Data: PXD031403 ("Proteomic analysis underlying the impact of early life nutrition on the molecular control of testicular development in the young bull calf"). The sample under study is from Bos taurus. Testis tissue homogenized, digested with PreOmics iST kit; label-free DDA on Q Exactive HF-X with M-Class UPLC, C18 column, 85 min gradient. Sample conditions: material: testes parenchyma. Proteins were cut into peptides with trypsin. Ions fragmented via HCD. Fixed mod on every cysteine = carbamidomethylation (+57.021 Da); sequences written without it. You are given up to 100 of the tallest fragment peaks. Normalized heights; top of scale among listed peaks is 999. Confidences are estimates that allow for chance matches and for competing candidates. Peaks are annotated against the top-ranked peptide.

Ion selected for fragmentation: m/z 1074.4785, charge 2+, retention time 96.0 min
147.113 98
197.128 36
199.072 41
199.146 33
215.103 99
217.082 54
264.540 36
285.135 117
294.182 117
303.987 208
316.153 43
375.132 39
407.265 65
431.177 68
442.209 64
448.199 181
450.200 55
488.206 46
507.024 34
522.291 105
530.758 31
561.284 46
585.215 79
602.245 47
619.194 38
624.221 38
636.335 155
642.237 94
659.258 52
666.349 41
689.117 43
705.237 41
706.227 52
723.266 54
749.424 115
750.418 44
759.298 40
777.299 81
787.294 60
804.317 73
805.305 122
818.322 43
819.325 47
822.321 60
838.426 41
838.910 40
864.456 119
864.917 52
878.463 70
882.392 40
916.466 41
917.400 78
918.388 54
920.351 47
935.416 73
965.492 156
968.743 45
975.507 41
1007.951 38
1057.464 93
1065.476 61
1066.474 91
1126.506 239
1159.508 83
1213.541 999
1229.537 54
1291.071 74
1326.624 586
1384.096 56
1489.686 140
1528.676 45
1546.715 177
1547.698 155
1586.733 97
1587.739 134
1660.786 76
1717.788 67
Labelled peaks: none made
Shortlist: no confident match